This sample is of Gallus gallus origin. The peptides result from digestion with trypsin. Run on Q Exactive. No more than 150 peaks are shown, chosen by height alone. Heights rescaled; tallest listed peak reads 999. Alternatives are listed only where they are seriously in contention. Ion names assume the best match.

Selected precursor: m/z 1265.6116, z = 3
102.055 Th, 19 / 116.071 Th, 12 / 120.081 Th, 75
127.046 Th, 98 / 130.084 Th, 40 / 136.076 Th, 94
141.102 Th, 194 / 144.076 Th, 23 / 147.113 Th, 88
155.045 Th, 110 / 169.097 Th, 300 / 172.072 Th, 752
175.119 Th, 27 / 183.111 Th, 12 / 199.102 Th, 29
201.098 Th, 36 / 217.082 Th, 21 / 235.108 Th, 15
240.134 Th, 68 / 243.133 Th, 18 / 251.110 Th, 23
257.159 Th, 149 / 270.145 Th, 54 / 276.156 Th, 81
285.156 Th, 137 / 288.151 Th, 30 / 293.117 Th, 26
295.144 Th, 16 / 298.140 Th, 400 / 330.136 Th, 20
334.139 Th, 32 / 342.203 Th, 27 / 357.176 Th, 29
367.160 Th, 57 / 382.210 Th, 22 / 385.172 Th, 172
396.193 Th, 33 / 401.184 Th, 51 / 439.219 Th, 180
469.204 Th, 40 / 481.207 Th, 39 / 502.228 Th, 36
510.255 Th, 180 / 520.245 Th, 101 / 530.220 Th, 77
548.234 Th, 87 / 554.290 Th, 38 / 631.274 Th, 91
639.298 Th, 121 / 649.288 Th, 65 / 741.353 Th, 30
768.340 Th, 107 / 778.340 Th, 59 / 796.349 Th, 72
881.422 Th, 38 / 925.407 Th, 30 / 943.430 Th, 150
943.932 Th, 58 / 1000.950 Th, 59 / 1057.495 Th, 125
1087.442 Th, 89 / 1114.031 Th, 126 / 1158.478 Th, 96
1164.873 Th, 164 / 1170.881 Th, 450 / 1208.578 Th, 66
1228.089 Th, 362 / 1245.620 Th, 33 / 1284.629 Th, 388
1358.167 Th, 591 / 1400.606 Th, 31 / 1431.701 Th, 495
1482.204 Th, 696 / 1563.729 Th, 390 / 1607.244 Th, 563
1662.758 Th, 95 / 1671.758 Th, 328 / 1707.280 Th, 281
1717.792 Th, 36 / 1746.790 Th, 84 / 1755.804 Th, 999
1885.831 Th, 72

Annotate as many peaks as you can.
102.055 → immonium E
120.081 → immonium F
130.084 → y_1-NH3
136.076 → immonium Y
141.102 → PA-CO internal
144.076 → a_2
147.113 → y_1
155.045 → b_2-NH3
169.097 → PA internal
172.072 → b_2
217.082 → ES internal
235.108 → AY internal
243.133 → EI internal
257.159 → a_3
276.156 → y_2
285.156 → b_3
295.144 → FF internal
298.140 → PAE internal
342.203 → IDI internal
382.210 → b_4
385.172 → PAES internal
396.193 → TFF internal
439.219 → y_3
510.255 → y_4
548.234 → PAESY internal
639.298 → y_5
768.340 → y_6
881.422 → y_7
943.430 → y_16(2+)
943.932 → y_16(2+) isotope
1000.950 → y_17(2+)
1057.495 → y_18(2+)
1087.442 → y_9
1114.031 → y_19(2+)
1158.478 → y_10
1228.089 → y_21(2+)
1284.629 → y_22(2+)
1358.167 → y_23(2+)
1400.606 → y_12
1431.701 → y_24(2+)

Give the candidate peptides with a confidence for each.
GNIPAESYTFFIDILLDTIRDEIAGC[Methylthio]IEEAYEK
Confidence in the match: 99%
Other possibilities: n/a

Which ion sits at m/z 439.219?
What appears at m/z 439.219 is y_3, namely the last 3 residues (YEK), charge 1+.

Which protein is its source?
26S proteasome non-ATPase regulatory subunit 8 (PSMD8, A0A8V0XY82), residues 176 to 208.

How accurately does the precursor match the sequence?
Since the calculated m/z is 1265.6108, the error works out to +0.6 ppm.